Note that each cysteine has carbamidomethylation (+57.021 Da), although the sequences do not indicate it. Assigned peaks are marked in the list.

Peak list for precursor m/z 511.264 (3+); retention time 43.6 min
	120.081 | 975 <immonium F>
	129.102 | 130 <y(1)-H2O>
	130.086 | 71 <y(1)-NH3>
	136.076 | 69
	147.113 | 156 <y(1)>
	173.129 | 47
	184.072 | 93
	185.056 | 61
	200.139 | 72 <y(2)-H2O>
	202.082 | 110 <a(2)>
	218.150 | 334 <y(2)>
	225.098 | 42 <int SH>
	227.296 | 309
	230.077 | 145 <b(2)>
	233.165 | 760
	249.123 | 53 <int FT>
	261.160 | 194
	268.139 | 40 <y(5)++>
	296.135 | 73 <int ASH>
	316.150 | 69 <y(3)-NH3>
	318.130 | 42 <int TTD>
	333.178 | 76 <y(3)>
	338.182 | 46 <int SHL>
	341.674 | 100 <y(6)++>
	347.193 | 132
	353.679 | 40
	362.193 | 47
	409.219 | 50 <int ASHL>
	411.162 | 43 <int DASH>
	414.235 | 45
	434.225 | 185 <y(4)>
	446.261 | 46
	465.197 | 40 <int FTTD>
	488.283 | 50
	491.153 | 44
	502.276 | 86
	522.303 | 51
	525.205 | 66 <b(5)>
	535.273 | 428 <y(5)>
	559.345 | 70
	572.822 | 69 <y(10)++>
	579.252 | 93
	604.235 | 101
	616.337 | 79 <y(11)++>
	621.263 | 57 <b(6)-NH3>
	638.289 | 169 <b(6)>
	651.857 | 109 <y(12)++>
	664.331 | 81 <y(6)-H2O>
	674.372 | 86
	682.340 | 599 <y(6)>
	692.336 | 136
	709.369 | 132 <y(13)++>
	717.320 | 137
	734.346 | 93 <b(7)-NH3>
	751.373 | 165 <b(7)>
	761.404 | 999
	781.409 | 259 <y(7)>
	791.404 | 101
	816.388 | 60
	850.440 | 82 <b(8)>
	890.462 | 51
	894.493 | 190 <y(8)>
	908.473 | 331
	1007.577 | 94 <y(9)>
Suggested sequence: NDASHLLVFTTDAK
How sure: almost certain
Modified residues: none
Calculated mass: 1530.7678 Da
Share of listed intensity explained: 57%
Cleavages seen: 13 of 13
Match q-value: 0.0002
From protein: Integrin beta-3 (ITGB3, P05106)
Precursor neutral mass: 1530.770 Da

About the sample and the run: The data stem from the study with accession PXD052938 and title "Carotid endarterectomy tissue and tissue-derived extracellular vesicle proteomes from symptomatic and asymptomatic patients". The material is from Homo sapiens. Digestion enzyme: trypsin. The peptide ions were fragmented by HCD; the mass spectrometer was Orbitrap Exploris 480.